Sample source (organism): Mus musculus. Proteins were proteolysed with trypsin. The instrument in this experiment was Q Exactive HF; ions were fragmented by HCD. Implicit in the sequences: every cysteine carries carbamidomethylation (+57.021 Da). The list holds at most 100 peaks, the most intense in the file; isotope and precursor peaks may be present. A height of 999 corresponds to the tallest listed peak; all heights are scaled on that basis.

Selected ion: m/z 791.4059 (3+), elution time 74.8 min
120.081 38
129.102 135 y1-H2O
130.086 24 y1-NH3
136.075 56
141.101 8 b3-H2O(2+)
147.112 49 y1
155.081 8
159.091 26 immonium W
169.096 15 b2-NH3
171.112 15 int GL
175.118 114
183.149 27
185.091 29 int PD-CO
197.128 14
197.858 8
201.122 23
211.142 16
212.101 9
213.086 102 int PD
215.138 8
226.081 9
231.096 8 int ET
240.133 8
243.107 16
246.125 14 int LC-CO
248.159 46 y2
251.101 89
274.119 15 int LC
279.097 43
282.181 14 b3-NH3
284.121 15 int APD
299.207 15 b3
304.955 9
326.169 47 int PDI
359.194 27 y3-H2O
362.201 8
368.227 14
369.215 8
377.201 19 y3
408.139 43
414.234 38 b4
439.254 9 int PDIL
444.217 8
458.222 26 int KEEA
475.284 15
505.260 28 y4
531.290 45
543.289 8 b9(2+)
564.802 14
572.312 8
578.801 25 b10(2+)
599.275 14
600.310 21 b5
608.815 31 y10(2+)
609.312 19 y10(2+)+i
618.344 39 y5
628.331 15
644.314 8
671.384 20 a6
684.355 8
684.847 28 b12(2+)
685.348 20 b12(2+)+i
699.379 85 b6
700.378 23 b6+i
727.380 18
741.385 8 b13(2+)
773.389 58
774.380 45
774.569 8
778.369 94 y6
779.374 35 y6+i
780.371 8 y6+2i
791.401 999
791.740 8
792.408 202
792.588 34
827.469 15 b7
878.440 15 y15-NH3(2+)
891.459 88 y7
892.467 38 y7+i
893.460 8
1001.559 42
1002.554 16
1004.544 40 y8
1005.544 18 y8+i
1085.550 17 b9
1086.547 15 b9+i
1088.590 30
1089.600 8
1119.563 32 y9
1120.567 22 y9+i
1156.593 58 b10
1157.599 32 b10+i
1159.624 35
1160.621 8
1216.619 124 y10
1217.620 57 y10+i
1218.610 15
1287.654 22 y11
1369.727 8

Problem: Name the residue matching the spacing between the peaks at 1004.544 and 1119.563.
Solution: With a residue mass of 115.027, aspartate (D) matches the gap of 115.019.

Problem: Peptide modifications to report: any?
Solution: No, none.

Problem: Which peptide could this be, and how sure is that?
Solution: KGLDWVKEEAPDILCLQETK
Posterior probability: 99%
Likely also present: DYEIENQNPLASPTNTLLGSAK [z=3] - 279.097 = b2 | 362.201 = y4 | 408.139 = b3 | 475.284 = y5 | 1001.559 = y10 | 1088.590 = y11 | 1159.624 = y12